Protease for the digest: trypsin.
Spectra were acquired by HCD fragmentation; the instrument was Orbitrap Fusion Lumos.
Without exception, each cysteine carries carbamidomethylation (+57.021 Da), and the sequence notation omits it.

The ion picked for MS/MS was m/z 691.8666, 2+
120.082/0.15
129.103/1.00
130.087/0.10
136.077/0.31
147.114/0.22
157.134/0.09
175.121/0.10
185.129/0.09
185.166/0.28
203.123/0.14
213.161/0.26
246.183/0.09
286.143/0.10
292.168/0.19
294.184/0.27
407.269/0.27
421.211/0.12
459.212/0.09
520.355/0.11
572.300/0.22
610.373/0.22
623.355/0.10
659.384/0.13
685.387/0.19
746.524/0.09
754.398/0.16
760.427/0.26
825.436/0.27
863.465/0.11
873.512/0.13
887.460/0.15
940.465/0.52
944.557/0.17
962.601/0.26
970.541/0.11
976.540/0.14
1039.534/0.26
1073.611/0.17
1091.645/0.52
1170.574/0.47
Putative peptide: LVMVDAMTYAIR, 99%
Mods: none | Formula: C61H103N15O17S2 | Bonds covered: 7 of 11 | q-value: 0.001
Fragment matches: imm. Y = 136.077, y1 = 175.121, a2 = 185.166, b2 = 213.161, VDA internal = 286.143, y5 = 623.355, y6 = 754.398, y7 = 825.436, y8 = 940.465, y9 = 1039.534, y10 = 1170.574